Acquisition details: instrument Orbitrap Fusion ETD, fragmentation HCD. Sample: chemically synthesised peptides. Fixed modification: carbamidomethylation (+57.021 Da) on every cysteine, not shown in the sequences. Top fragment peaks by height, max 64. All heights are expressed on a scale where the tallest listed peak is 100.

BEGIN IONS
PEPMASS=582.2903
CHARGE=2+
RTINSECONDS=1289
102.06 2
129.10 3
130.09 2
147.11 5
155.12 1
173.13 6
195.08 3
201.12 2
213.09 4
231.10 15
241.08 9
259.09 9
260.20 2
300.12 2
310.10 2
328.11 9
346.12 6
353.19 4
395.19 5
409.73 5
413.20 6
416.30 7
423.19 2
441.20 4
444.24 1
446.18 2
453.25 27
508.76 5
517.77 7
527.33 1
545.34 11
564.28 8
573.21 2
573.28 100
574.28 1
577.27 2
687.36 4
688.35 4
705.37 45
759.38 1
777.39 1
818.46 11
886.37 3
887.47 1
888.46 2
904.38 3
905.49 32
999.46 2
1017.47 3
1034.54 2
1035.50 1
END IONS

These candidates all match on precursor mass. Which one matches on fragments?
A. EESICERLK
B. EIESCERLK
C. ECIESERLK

Option A, EESICERLK.

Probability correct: 99%
Peaks accounted for: 102.06: a1 | 129.10: y1-H2O | 130.09: y1-NH3 | 147.11: y1 | 173.13: internal-SI-CO | 201.12: internal-SI | 231.10: a2 | 241.08: b2-H2O | 259.09: b2 | 260.20: y2 | 328.11: b3-H2O | 346.12: b3 | 353.19: y5++ | 409.73: y6++ | 416.30: y3 | 441.20: b4-H2O | 444.24: y7-H2O++ | 446.18: internal-CER | 453.25: y7++ | 508.76: y8-H2O++ | 517.77: y8++ | 527.33: y4-H2O | 545.34: y4 | 573.28: prec-H2O++ | 687.36: y5-H2O | 688.35: y5-NH3 | 705.37: y5 | 818.46: y6 | 886.37: b7-H2O | 887.47: y7-H2O | 888.46: y7-NH3 | 904.38: b7 | 905.49: y7 | 999.46: b8-H2O | 1017.47: b8 | 1034.54: y8